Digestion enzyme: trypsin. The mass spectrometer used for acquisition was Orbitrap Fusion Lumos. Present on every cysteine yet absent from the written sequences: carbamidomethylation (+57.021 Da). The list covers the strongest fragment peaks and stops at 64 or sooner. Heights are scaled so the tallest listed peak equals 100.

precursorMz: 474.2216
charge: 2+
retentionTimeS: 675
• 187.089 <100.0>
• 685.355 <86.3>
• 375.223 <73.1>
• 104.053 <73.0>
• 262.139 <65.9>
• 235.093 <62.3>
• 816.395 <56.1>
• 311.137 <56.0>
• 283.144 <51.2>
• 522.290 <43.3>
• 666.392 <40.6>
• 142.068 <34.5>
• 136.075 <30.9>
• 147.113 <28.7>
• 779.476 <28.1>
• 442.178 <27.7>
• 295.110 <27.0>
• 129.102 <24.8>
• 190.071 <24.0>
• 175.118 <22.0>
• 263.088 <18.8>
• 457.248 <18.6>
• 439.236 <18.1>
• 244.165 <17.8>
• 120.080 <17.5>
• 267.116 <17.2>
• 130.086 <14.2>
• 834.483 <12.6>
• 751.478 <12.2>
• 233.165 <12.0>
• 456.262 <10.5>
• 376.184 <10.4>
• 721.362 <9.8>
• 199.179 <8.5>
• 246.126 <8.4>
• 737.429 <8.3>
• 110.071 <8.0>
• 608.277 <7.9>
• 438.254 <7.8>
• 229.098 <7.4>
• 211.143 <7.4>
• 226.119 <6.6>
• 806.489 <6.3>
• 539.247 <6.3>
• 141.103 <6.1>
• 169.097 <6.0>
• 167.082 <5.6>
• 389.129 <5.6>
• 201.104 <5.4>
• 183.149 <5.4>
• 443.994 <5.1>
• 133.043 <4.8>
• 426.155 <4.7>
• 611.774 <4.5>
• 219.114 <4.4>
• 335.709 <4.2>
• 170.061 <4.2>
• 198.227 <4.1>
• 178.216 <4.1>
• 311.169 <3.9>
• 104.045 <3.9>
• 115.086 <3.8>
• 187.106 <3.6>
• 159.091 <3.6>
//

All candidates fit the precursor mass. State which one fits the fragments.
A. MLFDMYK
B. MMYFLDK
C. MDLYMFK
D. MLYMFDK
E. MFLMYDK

The answer is B, MMYFLDK. b and y ions matched in the spectrum: 2 for A, 8 for B, 2 for C, 3 for D and 3 for E.

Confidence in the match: confident
Identified fragments: 685.36: y5, 375.22: y3, 104.05: immonium M, 262.14: y2, 235.09: a2, 816.40: y6, 311.14: YF internal, 283.14: YF-CO internal, 522.29: y4, 136.08: immonium Y, 147.11: y1, 442.18: MYF internal, 295.11: MY internal, 129.10: y1-H2O, 263.09: b2, 120.08: immonium F, 267.12: MY-CO internal, 130.09: y1-NH3, 376.18: FLD internal, 539.25: YFLD internal, 426.16: b3